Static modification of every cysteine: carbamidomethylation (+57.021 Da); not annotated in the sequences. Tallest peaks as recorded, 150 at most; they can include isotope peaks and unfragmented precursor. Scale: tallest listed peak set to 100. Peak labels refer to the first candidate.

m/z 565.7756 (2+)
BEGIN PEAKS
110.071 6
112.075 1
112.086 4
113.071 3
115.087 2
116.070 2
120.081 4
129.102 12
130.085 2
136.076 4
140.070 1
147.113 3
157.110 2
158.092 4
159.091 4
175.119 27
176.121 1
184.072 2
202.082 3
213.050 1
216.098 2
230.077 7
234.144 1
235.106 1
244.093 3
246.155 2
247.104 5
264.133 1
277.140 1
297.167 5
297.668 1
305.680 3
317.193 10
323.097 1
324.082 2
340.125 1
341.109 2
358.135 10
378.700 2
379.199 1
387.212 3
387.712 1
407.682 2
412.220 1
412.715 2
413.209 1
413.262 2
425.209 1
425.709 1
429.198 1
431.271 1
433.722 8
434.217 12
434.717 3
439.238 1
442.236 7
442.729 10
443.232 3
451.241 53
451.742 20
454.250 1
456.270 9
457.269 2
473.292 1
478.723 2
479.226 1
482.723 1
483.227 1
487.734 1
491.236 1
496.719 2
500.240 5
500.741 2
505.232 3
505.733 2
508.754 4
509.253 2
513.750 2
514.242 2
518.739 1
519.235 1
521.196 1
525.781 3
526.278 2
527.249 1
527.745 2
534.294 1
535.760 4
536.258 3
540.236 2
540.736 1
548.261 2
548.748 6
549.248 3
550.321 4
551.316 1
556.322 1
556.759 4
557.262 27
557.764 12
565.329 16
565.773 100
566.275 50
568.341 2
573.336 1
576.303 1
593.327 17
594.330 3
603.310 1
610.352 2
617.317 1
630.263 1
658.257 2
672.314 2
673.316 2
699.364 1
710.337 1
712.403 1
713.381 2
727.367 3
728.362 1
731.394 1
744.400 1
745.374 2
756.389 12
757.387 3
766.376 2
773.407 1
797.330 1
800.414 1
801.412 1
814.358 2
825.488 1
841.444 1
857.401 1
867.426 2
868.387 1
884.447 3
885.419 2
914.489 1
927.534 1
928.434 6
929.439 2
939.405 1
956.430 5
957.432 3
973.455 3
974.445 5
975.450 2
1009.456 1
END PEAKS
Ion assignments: 175.119 [y1 +R] | 246.155 [y2 +A] | 317.193 [y3 +A] | 473.292 [y4 +R] | 610.352 [y5 +H] | 305.680 [y5^2] | 387.212 [y6^2 +Y] | 451.241 [y7^2 +Q] | 508.754 [y8^2 +D] | 230.077 [b2 +ND] | 358.135 [b3 +Q] | 521.196 [b4 +Y] | 658.257 [b5 +H] | 814.358 [b6 +R] | 407.682 [b6^2] | 956.430 [b8 +AA] | 478.723 [b8^2] | 157.110 [y1-18] | 158.092 [y1-17] | 456.270 [y4-17] | 593.327 [y5-17] | 297.167 [y5-17^2] | 756.389 [y6-17] | 378.700 [y6-17^2] | 884.447 [y7-17] | 442.729 [y7-17^2] | 500.240 [y8-17^2] | 213.050 [b2-17] | 340.125 [b3-18] | 341.109 [b3-17] | 797.330 [b6-17] | 939.405 [b8-17] | 202.082 [a2] | 630.263 [a5] | 928.434 [a8] | 557.262 [precursor-17^2] | 565.773 [precursor^2] | 216.098 [internal-DQ-28] | 244.093 [internal-DQ] | 110.071 [H immonium] | 112.086 [R-17 immonium] | 136.076 [Y immonium] | 176.121 [y1 isotope] | 297.668 [y5-17^2 isotope] | 379.199 [y6-17^2 isotope] | 387.712 [y6^2 isotope] | 443.232 [y7-17^2 isotope] | 451.742 [y7^2 isotope] | 457.269 [y4-17 isotope] | 479.226 [b8^2 isotope] | 500.741 [y8-17^2 isotope] | 509.253 [y8^2 isotope] | 557.764 [precursor-17^2 isotope] | 566.275 [precursor^2 isotope] | 594.330 [y5-17 isotope] | 757.387 [y6-17 isotope] | 929.439 [a8 isotope] | 957.432 [b8 isotope]
Call: NDQYHRAAR (99%)
Formula: C46H71N19O15 | Intensity explained: 69% | Observed mass: 1129.537 Da | Residues the ladder does not order: none

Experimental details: The sample: run type: standard. Ions fragmented via HCD. Origin: chemical peptide synthesis.